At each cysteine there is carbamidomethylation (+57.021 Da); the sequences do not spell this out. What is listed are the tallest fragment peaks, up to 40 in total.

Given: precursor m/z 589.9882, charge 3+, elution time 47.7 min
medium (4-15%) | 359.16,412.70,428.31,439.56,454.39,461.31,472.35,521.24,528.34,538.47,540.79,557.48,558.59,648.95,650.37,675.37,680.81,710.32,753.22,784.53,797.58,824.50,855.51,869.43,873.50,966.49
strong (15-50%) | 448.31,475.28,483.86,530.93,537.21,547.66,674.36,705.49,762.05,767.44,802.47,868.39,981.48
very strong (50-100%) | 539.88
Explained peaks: y3 +LAR = 359.16; y4 +L = 472.35; y6 +TT = 674.36; y7 +Q = 802.47; y8 +A = 873.50; b7 = 710.32; b8 +N = 824.50; b8(2+) = 412.70; b9(2+) +A = 448.31; b10 +A = 966.49; b10(2+) = 483.86; b11(2+) +Q = 547.66; b13(2+) +TT = 648.95; b14(2+) +L = 705.49; b15(2+) +L = 762.05; b16(2+) +A = 797.58; y4-H2O = 454.39; y7-H2O = 784.53; y6 M+1 = 675.37
Peptide call: GGRPENVNAAQTTLLAR, 0.99
Chemical formula: C73H126N26O25; Theoretical neutral mass: 1766.9387 Da; Protein match: Fructose-bisphosphate aldolase 2, chloroplastic (FBA2, Q944G9); Organism: Arabidopsis thaliana; Specificity: one end was not made by the enzyme; Order not fixed by the main ion series: G1-V7

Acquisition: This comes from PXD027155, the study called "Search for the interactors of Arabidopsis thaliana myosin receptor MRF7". The specimen is from Arabidopsis thaliana. The digesting enzyme was trypsin. Setup: LTQ Orbitrap Velos, CID. Fragment m/z values are accurate only to about 0.5.